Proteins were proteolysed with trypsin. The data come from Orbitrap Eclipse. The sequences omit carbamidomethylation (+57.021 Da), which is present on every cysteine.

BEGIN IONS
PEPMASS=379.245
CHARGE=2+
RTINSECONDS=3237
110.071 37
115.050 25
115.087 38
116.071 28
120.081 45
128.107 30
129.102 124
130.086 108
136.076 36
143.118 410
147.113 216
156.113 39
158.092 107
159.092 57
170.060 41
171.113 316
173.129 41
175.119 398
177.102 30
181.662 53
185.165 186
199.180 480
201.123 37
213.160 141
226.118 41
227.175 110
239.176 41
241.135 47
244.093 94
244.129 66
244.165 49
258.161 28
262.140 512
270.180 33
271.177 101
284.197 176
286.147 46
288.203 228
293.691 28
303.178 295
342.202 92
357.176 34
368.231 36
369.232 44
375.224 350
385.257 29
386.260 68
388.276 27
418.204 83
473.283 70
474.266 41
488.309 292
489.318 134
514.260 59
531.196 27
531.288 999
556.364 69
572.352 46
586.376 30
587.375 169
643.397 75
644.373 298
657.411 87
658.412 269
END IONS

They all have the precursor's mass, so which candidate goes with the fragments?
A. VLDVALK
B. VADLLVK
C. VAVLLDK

Pick C, VAVLLDK. Totals of matched b and y ions: 3 for A, 4 for B and 8 for C.

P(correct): 0.99
Assigned peaks: 129.102 [y1-H2O] | 130.086 [y1-NH3] | 143.118 [a2] | 147.113 [y1] | 171.113 [b2] | 244.129 [y2-H2O] | 262.140 [y2] | 270.180 [b3] | 284.197 [int AVL] | 342.202 [int LLD] | 375.224 [y3] | 488.309 [y4] | 587.375 [y5] | 658.412 [y6]